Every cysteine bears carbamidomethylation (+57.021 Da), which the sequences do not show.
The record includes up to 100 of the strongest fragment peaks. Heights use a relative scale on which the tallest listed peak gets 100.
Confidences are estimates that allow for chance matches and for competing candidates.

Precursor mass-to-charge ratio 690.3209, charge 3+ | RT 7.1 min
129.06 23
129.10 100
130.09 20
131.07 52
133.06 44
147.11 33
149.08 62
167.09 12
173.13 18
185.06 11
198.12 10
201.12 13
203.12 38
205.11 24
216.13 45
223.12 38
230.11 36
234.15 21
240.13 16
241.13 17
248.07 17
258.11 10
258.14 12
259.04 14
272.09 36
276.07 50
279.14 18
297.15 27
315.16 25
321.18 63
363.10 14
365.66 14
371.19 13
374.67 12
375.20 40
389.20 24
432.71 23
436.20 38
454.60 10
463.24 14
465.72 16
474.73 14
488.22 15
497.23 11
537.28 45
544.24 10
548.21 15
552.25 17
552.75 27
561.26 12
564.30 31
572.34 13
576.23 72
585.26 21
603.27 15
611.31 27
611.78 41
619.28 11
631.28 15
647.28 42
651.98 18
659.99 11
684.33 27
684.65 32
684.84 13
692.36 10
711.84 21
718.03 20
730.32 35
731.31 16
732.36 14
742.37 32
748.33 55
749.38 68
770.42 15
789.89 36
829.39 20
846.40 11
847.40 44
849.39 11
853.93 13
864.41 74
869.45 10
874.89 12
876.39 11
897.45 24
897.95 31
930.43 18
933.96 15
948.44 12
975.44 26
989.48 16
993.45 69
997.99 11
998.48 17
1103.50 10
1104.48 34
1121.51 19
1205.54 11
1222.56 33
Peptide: DCSKGVTVTQEDGQKDSSK
Estimated confidence: 99%
Mods: only the fixed ones; Elemental formula: C81H137N25O36S; Backbone bonds with an ion: 18 of 18; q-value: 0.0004; Source protein: Isoform 3 of Nonsense-mediated mRNA decay factor SMG7 (Smg7, Q5RJH6-3); Protein's organism: Mus musculus; Measured neutral mass: 2067.941 Da
Ions assigned: [(147.11, "y1"), (234.15, "y2"), (321.18, "y3"), (436.20, "y4"), (564.30, "y5"), (692.36, "y6"), (749.38, "y7"), (375.20, "y7^2"), (864.41, "y8"), (432.71, "y8^2"), (993.45, "y9"), (497.23, "y9^2"), (1121.51, "y10"), (561.26, "y10^2"), (1222.56, "y11"), (611.78, "y11^2"), (711.84, "y13^2"), (789.89, "y15^2"), (853.93, "y16^2"), (897.45, "y17^2"), (651.98, "y18^3"), (276.07, "b2"), (363.10, "b3"), (548.21, "b5"), (647.28, "b6"), (748.33, "b7"), (374.67, "b7^2"), (847.40, "b8"), (948.44, "b9"), (474.73, "b9^2"), (603.27, "b11^2"), (874.89, "b16^2"), (129.10, "y1-H2O"), (130.09, "y1-NH3"), (216.13, "y2-H2O"), (846.40, "y8-H2O"), (975.44, "y9-H2O"), (488.22, "y9-H2O^2"), (1103.50, "y10-H2O"), (1104.48, "y10-NH3"), (552.25, "y10-H2O^2"), (552.75, "y10-NH3^2"), (730.32, "b7-H2O"), (365.66, "b7-H2O^2"), (829.39, "b8-H2O"), (930.43, "b9-H2O"), (465.72, "b9-H2O^2"), (248.07, "a2"), (619.28, "a6"), (684.65, "prec-NH3^3"), (173.13, "internal-VT-CO"), (201.12, "internal-VT"), (230.11, "internal-TQ"), (240.13, "internal-GVT-H2O"), (258.11, "internal-QE"), (258.14, "internal-GVT"), (897.95, "y17^2 iso1")]

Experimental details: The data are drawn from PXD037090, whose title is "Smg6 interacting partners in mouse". Sample species: Mus musculus. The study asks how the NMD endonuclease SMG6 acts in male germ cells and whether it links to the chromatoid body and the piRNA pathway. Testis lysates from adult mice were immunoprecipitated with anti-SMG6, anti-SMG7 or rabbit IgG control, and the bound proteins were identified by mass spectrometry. Protease for the digest: trypsin. The fragmentation method was HCD, and the measurements were made on LTQ Orbitrap Elite.